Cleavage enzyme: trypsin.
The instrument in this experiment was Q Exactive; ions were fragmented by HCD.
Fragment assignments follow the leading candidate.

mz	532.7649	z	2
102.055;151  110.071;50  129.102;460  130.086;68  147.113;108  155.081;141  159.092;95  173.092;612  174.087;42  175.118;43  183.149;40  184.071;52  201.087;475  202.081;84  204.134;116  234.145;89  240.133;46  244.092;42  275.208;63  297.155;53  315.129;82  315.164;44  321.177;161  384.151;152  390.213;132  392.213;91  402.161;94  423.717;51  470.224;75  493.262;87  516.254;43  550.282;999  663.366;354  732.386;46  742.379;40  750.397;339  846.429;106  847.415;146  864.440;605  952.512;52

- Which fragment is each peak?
  m/z 147.113: y1
m/z 234.145: y2
m/z 321.177: y3
m/z 392.213: y4
m/z 493.262: y5
m/z 550.282: y6
m/z 663.366: y7
m/z 750.397: y8
m/z 864.440: y9
m/z 201.087: b2
m/z 315.129: b3
m/z 402.161: b4
m/z 129.102: y1-H2O
m/z 130.086: y1-NH3
m/z 732.386: y8-H2O
m/z 846.429: y9-H2O
m/z 847.415: y9-NH3
m/z 423.717: y9-H2O++
m/z 384.151: b4-H2O
m/z 173.092: a2
m/z 174.087: internal-NS-CO
m/z 184.071: internal-NS-H2O
m/z 202.081: internal-NS
m/z 244.092: internal-EN
m/z 297.155: internal-NSI-H2O
m/z 315.164: internal-NSI
m/z 102.055: imm. E

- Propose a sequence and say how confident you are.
  AENSIGTASSK (prob. 0.99)